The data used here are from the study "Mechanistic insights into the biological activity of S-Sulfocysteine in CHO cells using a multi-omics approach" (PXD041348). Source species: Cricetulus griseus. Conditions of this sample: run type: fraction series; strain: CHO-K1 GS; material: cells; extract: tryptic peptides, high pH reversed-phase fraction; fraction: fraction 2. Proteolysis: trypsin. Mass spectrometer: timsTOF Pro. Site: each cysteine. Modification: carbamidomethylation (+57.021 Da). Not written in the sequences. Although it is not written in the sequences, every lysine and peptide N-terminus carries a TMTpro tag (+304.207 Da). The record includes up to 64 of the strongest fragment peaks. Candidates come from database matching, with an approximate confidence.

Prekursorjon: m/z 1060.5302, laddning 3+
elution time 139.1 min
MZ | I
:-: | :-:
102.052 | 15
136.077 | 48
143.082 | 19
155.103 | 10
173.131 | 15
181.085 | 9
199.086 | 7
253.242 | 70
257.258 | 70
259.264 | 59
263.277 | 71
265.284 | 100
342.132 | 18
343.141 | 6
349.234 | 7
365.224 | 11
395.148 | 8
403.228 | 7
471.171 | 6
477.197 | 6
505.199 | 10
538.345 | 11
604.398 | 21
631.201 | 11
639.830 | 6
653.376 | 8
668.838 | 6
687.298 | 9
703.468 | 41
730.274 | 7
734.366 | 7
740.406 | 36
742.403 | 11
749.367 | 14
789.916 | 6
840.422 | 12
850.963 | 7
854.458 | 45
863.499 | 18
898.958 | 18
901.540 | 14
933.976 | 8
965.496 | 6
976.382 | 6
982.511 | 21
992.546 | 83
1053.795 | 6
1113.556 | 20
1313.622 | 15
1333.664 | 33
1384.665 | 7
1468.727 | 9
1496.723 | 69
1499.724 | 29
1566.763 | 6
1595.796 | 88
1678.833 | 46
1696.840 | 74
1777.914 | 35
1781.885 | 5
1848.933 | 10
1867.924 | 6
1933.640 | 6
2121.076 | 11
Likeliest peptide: VTVVCEPEDYVTVAAEMQNSDSK, probability 99%
Modified residues: only the fixed ones | Formula: C123[13C]14H221N29[15N]4O48S2 | Monoisotopic mass: 3178.5659 Da | Mass error: +0.9 ppm | Explained intensity: 54% | Bond coverage: 16 of 22 | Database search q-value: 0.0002 | Neutral mass: 3178.569 Da
Annotation:
136.077: immonium Y
143.082: int AA
342.132: int PED
471.171: int EPED
538.345: y2
604.398: b3
653.376: y3
703.468: b4
740.406: y4
854.458: y5
863.499: b5
965.496: y6-NH3
982.511: y6
992.546: b6
1113.556: y7
1313.622: y9
1333.664: b9
1384.665: y10
1468.727: a10
1496.723: b10
1566.763: y12-H2O
1595.796: b11
1678.833: b12-H2O
1696.840: b12
1777.914: b13-H2O
1848.933: b14-H2O